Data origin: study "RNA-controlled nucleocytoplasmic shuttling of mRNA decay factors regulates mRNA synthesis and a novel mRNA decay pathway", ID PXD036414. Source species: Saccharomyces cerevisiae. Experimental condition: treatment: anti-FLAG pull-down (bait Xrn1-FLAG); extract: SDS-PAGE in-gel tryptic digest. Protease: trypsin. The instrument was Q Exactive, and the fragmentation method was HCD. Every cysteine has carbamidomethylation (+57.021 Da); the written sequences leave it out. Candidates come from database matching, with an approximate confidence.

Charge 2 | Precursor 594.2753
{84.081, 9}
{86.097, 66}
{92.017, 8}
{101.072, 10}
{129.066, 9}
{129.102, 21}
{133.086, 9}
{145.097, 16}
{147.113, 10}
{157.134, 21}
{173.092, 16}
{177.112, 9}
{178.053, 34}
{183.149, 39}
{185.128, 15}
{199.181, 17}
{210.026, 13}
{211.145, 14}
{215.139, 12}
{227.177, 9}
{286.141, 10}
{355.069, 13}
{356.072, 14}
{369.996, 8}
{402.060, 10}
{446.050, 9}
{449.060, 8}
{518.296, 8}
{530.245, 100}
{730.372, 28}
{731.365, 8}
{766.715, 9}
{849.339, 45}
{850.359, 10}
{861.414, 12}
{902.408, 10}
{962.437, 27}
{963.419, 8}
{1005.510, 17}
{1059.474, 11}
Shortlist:
1. GAPICSEYYK (prob. 90%)
Precursor error: +2.7 ppm
Matched intensity: 43%
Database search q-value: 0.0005
Protein match: Long-chain-fatty-acid--CoA ligase 4 (FAA4, P47912)
Residues: 506-515
Annotation:
* 84.081 = immonium K-NH3
* 86.097 = immonium L/I
* 101.072 = a2
* 129.066 = b2
* 129.102 = y1-H2O
* 147.113 = y1
* 530.245 = y8(2+)
* 849.339 = y6
* 962.437 = y7
* 1059.474 = y8